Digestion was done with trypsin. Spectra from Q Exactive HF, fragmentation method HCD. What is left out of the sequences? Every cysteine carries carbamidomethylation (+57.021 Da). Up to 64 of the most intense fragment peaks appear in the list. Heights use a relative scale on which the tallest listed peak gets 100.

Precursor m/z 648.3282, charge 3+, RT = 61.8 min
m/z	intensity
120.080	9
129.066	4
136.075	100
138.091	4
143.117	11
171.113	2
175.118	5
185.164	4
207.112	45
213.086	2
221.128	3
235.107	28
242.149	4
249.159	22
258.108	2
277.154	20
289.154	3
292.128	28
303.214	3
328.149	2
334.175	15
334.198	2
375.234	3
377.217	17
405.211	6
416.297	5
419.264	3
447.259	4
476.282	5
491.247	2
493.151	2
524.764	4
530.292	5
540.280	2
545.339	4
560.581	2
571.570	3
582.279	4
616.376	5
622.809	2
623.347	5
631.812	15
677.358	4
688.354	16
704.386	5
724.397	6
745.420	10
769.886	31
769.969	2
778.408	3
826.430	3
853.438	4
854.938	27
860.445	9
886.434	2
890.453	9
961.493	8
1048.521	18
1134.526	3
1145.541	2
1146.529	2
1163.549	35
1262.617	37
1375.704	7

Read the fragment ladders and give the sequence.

For precursor m/z 648.3282 and charge 3+: neutral mass 1941.963 Da.

From the C-terminus, the y series, with water plus one proton (19.018) as its origin:
y2 303.214: +284.196 = possibly K + R
y3 416.297: +113.083 = L/I
y4 545.339: +129.042 = E
y5 616.376: +71.037 = A
y6 745.420: +129.044 = E
y7 860.445: +115.025 = D
y8 961.493: +101.048 = T
y9 1048.521: +87.028 = S
y10 1163.549: +115.028 = D
y11 1262.617: +99.068 = V
y12 1375.704: +113.087 = L/I
The last y ion falls 567.27 short of MH+, which corresponds to a gap, left open

Beginning at a proton (1.007), read the b ions from the N-terminus:
b2 235.107: +234.100 = possibly A + Y, or F + S, or H + P
b3 292.128: +57.021 = G
b4 405.211: +113.083 = L/I

Between the cleavages of b 405.211 and y 1375.704, by the precursor mass: 163.06 = Y

Reading, N- to C-terminus: (234.100 Da)GLYLVDSTDEAEL(284.196 Da) (unresolved stretches are given as masses). L = Leu or Ile.

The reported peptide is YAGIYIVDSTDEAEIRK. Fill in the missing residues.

- YA: calculated 234.100, observed 234.100
- RK: calculated 284.196, observed 284.196
Peptide mass: 1941.968 Da (calculated).

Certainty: 99%
Peak identities: int(AG) = 129.066, imm Y = 136.075, int(GI-CO) = 143.117, int(GI) = 171.113, a2 = 207.112, b2 = 235.107, int(AGI) = 242.149, int(IY-CO) = 249.159, int(IY) = 277.154, b3 = 292.128, y2 = 303.214, int(GIY) = 334.175, a4 = 377.217, b4 = 405.211, y3 = 416.297, int(GIYI) = 447.259, int(YIVD) = 491.247, y9++ = 524.764, y4 = 545.339, y10++ = 582.279, y5 = 616.376, y11-H2O++ = 622.809, y11++ = 631.812, y12++ = 688.354, y6 = 745.420, y13++ = 769.886, y14++ = 826.430, y15++ = 854.938, y7 = 860.445, y16++ = 890.453, y8 = 961.493, y9 = 1048.521, y10-H2O = 1145.541, y10-NH3 = 1146.529, y10 = 1163.549, y11 = 1262.617, y12 = 1375.704